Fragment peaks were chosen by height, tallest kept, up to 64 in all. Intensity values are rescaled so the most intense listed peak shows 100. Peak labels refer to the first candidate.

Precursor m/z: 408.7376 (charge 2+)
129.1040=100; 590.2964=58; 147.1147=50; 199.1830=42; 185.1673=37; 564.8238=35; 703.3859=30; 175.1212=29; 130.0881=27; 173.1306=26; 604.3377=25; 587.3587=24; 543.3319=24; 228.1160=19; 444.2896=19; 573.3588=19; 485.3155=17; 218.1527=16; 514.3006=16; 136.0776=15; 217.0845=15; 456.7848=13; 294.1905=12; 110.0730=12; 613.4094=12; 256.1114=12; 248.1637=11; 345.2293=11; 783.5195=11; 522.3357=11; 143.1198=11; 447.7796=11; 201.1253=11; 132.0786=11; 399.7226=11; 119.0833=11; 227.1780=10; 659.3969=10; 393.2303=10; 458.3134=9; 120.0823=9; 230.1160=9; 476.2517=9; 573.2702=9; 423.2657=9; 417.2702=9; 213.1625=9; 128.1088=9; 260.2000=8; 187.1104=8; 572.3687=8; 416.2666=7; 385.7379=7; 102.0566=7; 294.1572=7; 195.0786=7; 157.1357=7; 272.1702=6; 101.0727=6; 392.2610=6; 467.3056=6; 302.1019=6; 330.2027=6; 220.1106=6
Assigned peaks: 175.1212: y1; 345.2293: y3; 458.3134: y4; 587.3587: y5; 230.1160: b2; 101.0727: imm Q; 102.0566: imm E
Candidates: {"TQEIGIR": "90%"}
Modified residues: none | Elemental formula: C34H61N11O12 | Calculated monoisotopic mass: 815.4501 Da | Mass error: +12.9 ppm | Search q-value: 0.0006 | From protein: ABC transporter permease (KII88_04110, A0AB35FZ50) | Observed mass: 815.461 Da

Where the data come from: Conditions of this sample: material: bacterial cells; medium: meat simulation medium; time: exponential growth phase. The sample was digested using trypsin. Instrument = Q Exactive HF-X; fragmentation = HCD.